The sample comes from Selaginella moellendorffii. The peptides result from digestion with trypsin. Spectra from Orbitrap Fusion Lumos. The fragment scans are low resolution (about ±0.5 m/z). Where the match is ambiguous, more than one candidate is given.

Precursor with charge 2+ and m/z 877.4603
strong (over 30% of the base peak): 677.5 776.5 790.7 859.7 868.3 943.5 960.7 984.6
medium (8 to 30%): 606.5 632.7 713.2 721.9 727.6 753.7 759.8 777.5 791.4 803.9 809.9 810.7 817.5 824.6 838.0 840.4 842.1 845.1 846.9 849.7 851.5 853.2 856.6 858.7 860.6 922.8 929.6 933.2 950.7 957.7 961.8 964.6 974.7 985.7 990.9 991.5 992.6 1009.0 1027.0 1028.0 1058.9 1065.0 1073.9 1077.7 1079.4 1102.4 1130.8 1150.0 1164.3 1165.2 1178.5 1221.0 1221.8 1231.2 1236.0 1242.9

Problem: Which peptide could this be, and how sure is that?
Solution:
* GNFNTFLGLLASTGVDK, 99%

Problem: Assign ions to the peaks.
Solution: {"y6": 606.5, "y7": 677.5, "y8": 790.7, "y10": 960.7, "y11": 1073.9, "b8": 851.5, "b9": 964.6, "b10": 1077.7, "b7-H2O": 776.5, "b11-H2O": 1130.8, "p-H2O++": 868.3, "y10 M+1": 961.8}

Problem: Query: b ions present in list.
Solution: b8, b9 and b10.

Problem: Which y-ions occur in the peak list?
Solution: y6, y7, y8, y10 and y11.

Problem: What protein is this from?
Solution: FAS1 domain-containing protein (SELMODRAFT_55113, D8RZC7), residues 174 to 190 (other genes whose proteins hold it: 1).